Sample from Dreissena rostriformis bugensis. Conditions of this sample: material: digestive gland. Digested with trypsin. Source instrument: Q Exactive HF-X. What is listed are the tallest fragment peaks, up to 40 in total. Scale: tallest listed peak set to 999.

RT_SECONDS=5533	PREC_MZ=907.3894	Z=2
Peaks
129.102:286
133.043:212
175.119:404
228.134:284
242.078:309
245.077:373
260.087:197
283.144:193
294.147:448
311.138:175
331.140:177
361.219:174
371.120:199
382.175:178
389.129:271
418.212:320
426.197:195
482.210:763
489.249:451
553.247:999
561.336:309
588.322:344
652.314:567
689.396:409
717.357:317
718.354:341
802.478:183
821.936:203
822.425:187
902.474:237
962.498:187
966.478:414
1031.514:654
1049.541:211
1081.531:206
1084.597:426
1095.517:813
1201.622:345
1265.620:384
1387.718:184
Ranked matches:
* GSDEC(+57.02)GIESNIVAGMM(+15.99)K (90%)
* GSDEC(+57.02)GIESNIVAGM(+15.99)MK (10%)
These differ only in where the modification sits.
Mods: carbamidomethylation on C5 and oxidation on M16
Elemental formula: C71H120N20O29S3
Error: -2.7 ppm
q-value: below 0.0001
Measured neutral mass: 1812.764 Da
Residues whose order the peaks leave open: G1-D3, G6-I7, S9-I11, G14-M15, M16-K17
Ion assignments for the leading candidate: 129.102 y1-H2O | 133.043 Imm-C(cam) | 228.134 VAG internal | 242.078 b3-H2O | 260.087 b3 | 294.147 y2 | 331.140 C(+57.02)GI internal | 371.120 b4-H2O | 389.129 b4 | 418.212 y4-CH4SO | 482.210 y4 | 489.249 y5-CH4SO | 553.247 y5 | 652.314 y6 | 902.474 y9-CH4SO | 966.478 y9 | 1031.514 y10-CH4SO | 1095.517 y10 | 1201.622 y12-CH4SO | 1265.620 y12